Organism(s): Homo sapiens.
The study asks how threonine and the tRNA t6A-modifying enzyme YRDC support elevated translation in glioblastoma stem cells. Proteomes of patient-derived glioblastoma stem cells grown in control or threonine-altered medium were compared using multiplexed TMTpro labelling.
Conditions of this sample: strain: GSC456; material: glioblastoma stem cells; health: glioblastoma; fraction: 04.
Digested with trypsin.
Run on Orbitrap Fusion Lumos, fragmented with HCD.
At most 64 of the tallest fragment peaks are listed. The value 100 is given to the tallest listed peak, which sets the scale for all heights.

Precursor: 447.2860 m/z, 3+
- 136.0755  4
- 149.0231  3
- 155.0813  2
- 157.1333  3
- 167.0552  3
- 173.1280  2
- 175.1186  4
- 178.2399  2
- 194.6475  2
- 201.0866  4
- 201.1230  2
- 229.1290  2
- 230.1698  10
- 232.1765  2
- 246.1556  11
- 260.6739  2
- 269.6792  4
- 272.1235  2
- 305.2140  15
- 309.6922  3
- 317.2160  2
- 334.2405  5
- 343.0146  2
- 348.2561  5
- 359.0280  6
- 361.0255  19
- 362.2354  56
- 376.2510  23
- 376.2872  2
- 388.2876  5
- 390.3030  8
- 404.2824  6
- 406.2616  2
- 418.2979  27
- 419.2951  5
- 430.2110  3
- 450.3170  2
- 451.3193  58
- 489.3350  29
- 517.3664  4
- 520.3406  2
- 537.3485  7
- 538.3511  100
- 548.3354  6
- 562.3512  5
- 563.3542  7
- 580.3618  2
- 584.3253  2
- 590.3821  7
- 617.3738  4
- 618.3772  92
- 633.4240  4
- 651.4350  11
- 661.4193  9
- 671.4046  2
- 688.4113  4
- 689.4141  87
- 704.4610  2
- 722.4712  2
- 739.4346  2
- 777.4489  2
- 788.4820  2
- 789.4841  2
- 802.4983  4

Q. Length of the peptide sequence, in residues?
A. Peptide length = 7 residues.

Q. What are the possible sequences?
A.
1) [+304.2071]-IAEALSK[+304.2071] (99%)

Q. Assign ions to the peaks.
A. LS-28 internal (173.1280); AE internal (201.0866); LS internal (201.1230); y2-18^2 (260.6739); y2^2 (269.6792); AEA internal (272.1235); whole tag (305.2140); y3-18^2 (317.2160); a1 (390.3030); b1 (418.2979); y1 (451.3193); b2 (489.3350); y2-18 (520.3406); y2 (538.3511); a3 (590.3821); b3 (618.3772); y3-18 (633.4240); y3 (651.4350); a4 (661.4193); b4-18 (671.4046); b4 (689.4141); y4-18 (704.4610); y4 (722.4712); b5 (802.4983)

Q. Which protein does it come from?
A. DNA replication licensing factor MCM5 (MCM5, P33992), residues 619 to 625.

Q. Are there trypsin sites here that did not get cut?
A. Zero missed sites.

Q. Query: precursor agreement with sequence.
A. The computed m/z is 447.2862; the error is therefore -0.5 ppm.

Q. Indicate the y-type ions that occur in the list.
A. y1, y2, y3 and y4.